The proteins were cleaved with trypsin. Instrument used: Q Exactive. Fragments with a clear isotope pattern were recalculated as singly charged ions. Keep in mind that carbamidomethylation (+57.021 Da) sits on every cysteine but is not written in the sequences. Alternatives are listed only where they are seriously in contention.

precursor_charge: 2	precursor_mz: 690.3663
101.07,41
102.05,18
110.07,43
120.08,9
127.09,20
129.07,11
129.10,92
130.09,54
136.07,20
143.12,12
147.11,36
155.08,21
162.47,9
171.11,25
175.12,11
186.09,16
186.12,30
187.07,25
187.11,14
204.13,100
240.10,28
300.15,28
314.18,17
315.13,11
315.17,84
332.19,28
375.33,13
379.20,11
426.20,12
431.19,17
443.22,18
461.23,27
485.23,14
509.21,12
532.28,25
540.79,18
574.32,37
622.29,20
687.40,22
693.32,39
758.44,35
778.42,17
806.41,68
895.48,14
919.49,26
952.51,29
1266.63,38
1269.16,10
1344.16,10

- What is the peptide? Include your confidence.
  LGEQGHALIEQGK, confident

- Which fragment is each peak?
  y2 = 204.13, y1-H2O = 129.10, y3-NH3 = 315.17, b8 = 806.41, y1-NH3 = 130.09, immonium H = 110.07, immonium Q = 101.07, b7 = 693.32, y12 = 1266.63, y5 = 574.32, y1 = 147.11, y7 = 758.44, y2-H2O = 186.12, y9 = 952.51, b3 = 300.15, y3 = 332.19, y4 = 461.23, b9 = 919.49, y10-NH3++ = 532.28, b2 = 171.11, internal-GE = 187.07, y6 = 687.40, b6 = 622.29, y4-H2O = 443.22, y10++ = 540.79, immonium E = 102.05, a8 = 778.42, y3-H2O = 314.18, internal-QG = 186.09, y2-NH3 = 187.11, b5 = 485.23, y8 = 895.48, a2 = 143.12

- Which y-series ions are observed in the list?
  y1, y2, y3, y4, y5, y6, y7, y8, y9, y10 and y12.

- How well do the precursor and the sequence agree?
  Calculated m/z 690.3675 implies an error of -1.8 ppm.

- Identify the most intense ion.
  m/z: 204.13 | Ion: y2 | Description: the last 2 residues (GK), charge 1+